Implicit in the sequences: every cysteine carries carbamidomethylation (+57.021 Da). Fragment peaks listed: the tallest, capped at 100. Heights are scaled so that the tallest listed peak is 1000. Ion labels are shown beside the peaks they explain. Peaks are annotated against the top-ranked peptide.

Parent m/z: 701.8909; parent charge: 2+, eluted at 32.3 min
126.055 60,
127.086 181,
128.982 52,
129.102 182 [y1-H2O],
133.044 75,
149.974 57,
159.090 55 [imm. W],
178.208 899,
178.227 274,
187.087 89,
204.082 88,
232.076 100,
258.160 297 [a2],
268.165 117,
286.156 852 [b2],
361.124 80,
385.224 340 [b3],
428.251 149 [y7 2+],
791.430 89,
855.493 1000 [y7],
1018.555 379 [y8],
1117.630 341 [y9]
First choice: VWVYPPEKKEK (strong, 90%)
Theoretical neutral mass: 1401.7656 Da | Precursor mass error: +1.1 ppm | Matched intensity: 62% | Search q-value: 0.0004 | Neutral mass: 1401.767 Da | Stretches of unproven order: V1-W2, P5-K11

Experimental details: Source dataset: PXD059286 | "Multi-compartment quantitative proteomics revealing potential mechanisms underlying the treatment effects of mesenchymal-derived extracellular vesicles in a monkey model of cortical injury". This one is from Macaca mulatta. Sample conditions: material: depleted plasma; health: cortical injury of primary motor cortex; time: 14 days after injury (before second infusion). The protein sample was treated with trypsin for digestion. Acquisition: HCD on Orbitrap Fusion Lumos.